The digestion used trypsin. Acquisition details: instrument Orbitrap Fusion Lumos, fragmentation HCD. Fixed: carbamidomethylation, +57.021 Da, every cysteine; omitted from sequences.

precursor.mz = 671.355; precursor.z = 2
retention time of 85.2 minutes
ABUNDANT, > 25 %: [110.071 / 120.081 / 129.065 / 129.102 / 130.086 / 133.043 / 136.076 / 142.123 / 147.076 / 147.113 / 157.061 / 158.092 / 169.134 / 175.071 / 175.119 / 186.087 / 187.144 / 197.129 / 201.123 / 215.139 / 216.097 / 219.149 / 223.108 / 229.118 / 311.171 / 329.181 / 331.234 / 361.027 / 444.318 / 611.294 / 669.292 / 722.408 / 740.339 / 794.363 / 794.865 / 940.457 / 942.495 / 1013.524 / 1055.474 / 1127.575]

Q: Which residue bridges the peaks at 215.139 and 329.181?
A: That is a gap of 114.042, so it matches asparagine (N) (residue mass 114.043).

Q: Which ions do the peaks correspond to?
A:
- 147.113: y1 +K
- 331.234: y3 +AL
- 444.318: y4 +L
- 722.408: y6 +DY
- 942.495: y8 +GY
- 1013.524: y9 +A
- 1127.575: y10 +N
- 215.139: b2 +LT
- 329.181: b3 +N
- 129.102: y1-18
- 130.086: y1-17
- 197.129: b2-18
- 311.171: b3-18
- 187.144: a2
- 129.065: internal AG
- 158.092: internal NA-28
- 186.087: internal NA
- 216.097: internal TN
- 136.076: imm(Y)

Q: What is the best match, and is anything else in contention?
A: LTNAGYDYLALK
Assignment confidence: 99%
Competing matches: -